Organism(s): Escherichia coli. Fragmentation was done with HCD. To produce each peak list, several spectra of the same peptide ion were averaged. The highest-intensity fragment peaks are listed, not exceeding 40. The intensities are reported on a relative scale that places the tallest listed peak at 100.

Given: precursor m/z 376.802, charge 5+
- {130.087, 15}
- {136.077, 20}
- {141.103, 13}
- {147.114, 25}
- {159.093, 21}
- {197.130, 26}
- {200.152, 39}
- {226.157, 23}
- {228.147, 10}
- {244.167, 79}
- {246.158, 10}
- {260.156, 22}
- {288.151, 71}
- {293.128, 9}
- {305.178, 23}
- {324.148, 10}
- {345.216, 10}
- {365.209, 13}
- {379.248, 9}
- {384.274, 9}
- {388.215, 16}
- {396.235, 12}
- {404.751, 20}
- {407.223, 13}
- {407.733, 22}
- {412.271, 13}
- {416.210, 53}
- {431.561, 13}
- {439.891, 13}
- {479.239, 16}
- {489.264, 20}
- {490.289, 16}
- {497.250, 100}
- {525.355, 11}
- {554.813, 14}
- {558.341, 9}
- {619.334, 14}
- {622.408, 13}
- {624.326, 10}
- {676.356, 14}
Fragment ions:
ion	m/z
y1 +K	147.11
y2 +P	244.17
y3 +T	345.22
y8++	490.29
y9++ +E	554.81
y10++ +E	619.33
y11++ +N	676.36
b2 +RM	288.15
b3 +Q	416.21
y1-NH3	130.09
y2-H2O	226.16
a2	260.16
a3	388.22
Sequence: RMQLNEELRHEVTPK [0.99]
Theoretical neutral mass: 1878.9734 Da | Protein: ATP-dependent protease ATPase subunit HslU (hslU, P0A6H5) | Protein positions: 37-51 | Order not fixed by the main ion series: R1-M2, L8-V12